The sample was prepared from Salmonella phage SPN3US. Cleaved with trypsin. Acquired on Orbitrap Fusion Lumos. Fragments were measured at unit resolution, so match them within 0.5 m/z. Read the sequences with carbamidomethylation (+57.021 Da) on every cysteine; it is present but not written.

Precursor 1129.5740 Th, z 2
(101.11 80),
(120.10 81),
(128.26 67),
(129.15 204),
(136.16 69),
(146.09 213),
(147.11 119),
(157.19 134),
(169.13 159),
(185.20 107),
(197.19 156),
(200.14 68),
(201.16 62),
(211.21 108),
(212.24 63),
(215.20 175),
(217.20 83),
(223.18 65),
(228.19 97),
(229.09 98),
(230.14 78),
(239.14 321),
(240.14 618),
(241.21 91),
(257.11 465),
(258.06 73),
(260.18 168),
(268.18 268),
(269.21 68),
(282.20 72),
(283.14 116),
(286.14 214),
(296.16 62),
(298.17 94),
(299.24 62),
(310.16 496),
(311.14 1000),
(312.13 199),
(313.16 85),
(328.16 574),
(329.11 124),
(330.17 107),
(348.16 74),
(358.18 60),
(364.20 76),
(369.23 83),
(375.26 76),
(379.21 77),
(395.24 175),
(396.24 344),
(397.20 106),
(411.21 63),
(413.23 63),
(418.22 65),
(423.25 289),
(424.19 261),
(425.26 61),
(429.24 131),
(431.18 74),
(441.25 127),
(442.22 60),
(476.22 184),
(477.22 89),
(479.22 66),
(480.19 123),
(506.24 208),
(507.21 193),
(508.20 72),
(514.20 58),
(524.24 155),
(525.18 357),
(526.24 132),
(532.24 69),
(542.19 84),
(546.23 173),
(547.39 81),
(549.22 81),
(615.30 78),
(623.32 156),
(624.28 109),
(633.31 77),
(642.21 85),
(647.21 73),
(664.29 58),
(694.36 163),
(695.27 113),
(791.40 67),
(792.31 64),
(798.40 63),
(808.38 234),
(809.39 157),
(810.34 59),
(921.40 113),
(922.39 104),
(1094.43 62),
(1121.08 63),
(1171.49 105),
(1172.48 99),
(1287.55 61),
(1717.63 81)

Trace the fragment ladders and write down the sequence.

Precursor (2+) at m/z 1129.5740: neutral mass 2257.133 Da.

y ions read from the C-terminal end; the starting point is water plus a proton (19.018):
y1 147.11: +128.09 = K/Q
y2 260.18: +113.07 = L/I
y3 375.26: +115.08 = D
y4 476.22: +100.96 = T
y5 623.32: +147.10 = F
y6 694.36: +71.04 = A
y7 808.38: +114.02 = N
y8 921.40: +113.02 = L/I
y10 1171.49: +250.09 = a mass that would fit H + L/I, or S + Y
The last y ion falls 1086.65 short of MH+, which corresponds to a stretch that the mass alone does not identify

Series: b; read from: N-terminus; start: a proton (1.007):
b2 257.11: +256.10 = possibly K/Q + K/Q
b3 328.16: +71.05 = A
b4 441.25: +113.09 = L/I
b5 542.19: +100.94 = T

Given the precursor mass, the b ion at 542.19 and the y ion at 1171.49 break bonds that are 545.47 apart: a stretch that the mass alone does not identify

Partial sequence: <256.10>ALT<545.47><250.09>LNAFTDL(K/Q). L = Leu or Ile.

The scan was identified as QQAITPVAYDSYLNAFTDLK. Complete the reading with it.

- QQ: calculated 256.117, observed 256.10
- PVAYD: calculated 545.249, observed 545.47
- SY: calculated 250.095, observed 250.09
Peptide mass: 2257.127 Da (calculated).

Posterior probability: 0.99
Fragment ions:
147.11 y1
260.18 y2
375.26 y3
476.22 y4
623.32 y5
694.36 y6
808.38 y7
921.40 y8
1171.49 y10
257.11 b2
328.16 b3
441.25 b4
542.19 b5
129.15 y1-18
358.18 y3-17
239.14 b2-18
240.14 b2-17
310.16 b3-18
311.14 b3-17
423.25 b4-18
524.24 b5-18
525.18 b5-17
101.11 a1
229.09 a2
413.23 a4
514.20 a5
120.10 imm(F)
136.16 imm(Y)
526.24 b5-17 isotope